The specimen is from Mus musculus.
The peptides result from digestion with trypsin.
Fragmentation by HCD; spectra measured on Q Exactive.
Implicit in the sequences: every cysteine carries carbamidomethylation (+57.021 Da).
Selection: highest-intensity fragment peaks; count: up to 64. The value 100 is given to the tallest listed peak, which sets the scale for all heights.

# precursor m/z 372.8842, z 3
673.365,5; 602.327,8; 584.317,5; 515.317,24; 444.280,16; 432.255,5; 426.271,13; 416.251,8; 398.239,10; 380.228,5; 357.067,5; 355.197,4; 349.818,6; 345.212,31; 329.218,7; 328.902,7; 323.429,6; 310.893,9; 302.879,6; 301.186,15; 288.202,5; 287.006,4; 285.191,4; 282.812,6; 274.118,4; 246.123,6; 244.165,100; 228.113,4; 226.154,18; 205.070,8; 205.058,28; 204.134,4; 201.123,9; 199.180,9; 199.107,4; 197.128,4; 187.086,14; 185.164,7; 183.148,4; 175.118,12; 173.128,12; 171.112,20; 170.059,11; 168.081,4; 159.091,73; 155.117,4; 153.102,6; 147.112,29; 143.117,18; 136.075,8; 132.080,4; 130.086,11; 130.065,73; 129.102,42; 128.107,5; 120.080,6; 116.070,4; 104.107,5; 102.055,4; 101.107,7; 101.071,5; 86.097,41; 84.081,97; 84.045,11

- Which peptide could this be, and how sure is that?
  KTVSWAVTPK, high, 99%

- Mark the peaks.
  84.081 K-NH3 immonium
101.107 a1
129.102 y1-H2O
130.086 y1-NH3
147.112 y1
159.091 W immonium
226.154 y2-H2O
244.165 y2
329.218 b3
345.212 y3
398.239 b4-H2O
416.251 b4
426.271 y4-H2O
444.280 y4
515.317 y5
584.317 b5-H2O
602.327 b5
673.365 b6

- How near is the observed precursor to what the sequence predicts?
  Computed m/z 372.8852, giving -2.8 ppm error.